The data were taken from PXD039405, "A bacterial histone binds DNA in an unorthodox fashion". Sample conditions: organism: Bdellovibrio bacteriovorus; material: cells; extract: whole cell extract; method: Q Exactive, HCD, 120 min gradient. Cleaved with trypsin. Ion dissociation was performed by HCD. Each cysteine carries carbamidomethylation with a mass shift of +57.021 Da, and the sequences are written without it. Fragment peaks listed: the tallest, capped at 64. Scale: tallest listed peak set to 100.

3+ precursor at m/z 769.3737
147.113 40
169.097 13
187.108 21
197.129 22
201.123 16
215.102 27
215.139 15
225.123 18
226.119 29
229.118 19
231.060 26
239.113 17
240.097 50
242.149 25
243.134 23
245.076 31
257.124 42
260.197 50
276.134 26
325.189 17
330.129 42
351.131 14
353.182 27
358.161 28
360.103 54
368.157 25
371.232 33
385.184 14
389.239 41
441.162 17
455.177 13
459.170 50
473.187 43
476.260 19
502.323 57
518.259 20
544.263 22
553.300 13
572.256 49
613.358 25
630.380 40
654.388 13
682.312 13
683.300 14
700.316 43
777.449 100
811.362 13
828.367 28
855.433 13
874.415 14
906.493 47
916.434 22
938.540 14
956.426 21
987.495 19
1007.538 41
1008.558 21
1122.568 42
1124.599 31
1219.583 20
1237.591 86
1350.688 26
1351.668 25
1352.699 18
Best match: VDDELQQQLDDTEFQIELK
Reliability: 99%
Modifications: none | Formula: C99H156N24O39 | Error: +1.4 ppm | Cleavages seen: 17 of 18 | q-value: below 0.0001 | Protein's organism: Bdellovibrio bacteriovorus | Neutral mass: 2305.099 Da
Fragment matches:
- y1, 147.113
- a2, 187.108
- int LD-CO, 201.123
- b2, 215.102
- int EL-CO, 215.139
- int EL-H2O, 225.123
- int LD, 229.118
- int DD, 231.060
- int LQ, 242.149
- int EL, 243.134
- int DE, 245.076
- int QQ, 257.124
- y2, 260.197
- int FQ, 276.134
- b3, 330.129
- int DEL, 358.161
- int DDE, 360.103
- y3-H2O, 371.232
- int QQQ, 385.184
- y3, 389.239
- b4-H2O, 441.162
- b4, 459.170
- int DDEL, 473.187
- y4, 502.323
- int EFQI, 518.259
- a5, 544.263
- b5, 572.256
- y5-NH3, 613.358
- y5, 630.380
- b6, 700.316
- y6, 777.449
- b7, 828.367
- y7, 906.493
- b8, 956.426
- y8, 1007.538
- y9, 1122.568
- y10-H2O, 1219.583
- y10, 1237.591
- y11, 1350.688